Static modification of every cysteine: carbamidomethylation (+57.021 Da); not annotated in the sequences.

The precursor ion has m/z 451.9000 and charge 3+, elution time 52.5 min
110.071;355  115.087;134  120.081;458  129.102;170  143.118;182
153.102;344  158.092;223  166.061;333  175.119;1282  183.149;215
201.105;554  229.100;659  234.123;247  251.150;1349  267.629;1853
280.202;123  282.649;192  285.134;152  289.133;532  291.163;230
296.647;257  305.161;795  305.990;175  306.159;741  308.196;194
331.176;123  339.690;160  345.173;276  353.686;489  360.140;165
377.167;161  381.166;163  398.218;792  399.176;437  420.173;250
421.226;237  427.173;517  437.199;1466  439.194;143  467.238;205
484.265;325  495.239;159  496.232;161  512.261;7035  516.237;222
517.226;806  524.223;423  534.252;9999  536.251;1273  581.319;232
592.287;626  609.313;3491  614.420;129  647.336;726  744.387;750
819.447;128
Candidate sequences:
- IHFNPPLPMMR as its M+1 isotope | high
Modified residues: none
Elemental formula: C62H97N17O13S2
Calculated monoisotopic mass: 1351.6893 Da
Matched intensity: 87%
Protein match: Amine oxidase [flavin-containing] B (MAOB, P27338)
Neutral mass: 1352.678 Da (M+1 peak)
Peak annotations:
mz,ion
110.07,imm H
120.08,imm F
158.09,y1-NH3
175.12,y1
201.11,int. PM-CO
229.10,int. PM
251.15,b2
267.63,y4^2
285.13,int. HF
289.13,y2-NH3
296.65,b5-NH3^2
305.16,b5^2
306.16,y2
308.20,int. PPL
345.17,b6-NH3^2
353.69,b6^2
360.14,int. PMM
398.22,b3
399.18,int. HFN
420.17,y3-NH3
421.23,y7^2
437.20,y3
484.27,a4
495.24,b4-NH3
496.23,int. HFNP
512.26,b4
517.23,y4-NH3
534.25,y4
581.32,a5
592.29,b5-NH3
609.31,b5
647.34,y5
744.39,y6
819.45,b7

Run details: The sample is from Homo sapiens. Protease: trypsin. These are HCD spectra.